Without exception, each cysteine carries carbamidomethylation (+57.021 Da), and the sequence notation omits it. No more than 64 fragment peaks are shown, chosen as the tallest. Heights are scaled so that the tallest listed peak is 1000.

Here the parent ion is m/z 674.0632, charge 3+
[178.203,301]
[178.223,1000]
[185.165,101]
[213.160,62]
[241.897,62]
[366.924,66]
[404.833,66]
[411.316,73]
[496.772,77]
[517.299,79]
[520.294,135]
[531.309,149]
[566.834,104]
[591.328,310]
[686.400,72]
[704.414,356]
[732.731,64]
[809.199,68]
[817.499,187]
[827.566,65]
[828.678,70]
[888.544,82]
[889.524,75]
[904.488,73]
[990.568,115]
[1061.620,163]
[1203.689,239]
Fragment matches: y4 = 520.294 | y5 = 591.328 | y6 = 704.414 | y7 = 817.499 | y8 = 888.544 | b2 = 213.160 | b11 = 990.568 | b12 = 1061.620 | b12²⁺ = 531.309 | b13²⁺ = 566.834 | b14 = 1203.689 | y6-H2O = 686.400 | a2 = 185.165
Proposed peptides:
  LVIVGHSLGGGAAALLATMLR	0.90
Chemical formula: C90H158N26O24S | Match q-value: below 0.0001 | Neutral mass: 2019.168 Da

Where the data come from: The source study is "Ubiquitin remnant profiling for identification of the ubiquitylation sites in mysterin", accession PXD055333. The sample material stems from Homo sapiens. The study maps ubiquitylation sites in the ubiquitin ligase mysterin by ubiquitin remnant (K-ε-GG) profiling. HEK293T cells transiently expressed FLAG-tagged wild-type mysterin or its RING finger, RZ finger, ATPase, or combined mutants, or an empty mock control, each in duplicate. Experimental condition: strain: HEK293T; material: cells; genotype: mysterin RING finger mutant (H4014N) overexpression; extract: K-ε-GG ubiquitin remnant peptide enrichment. enzyme=trypsin. The peptide ions were fragmented by HCD; the mass spectrometer was Orbitrap Fusion Lumos.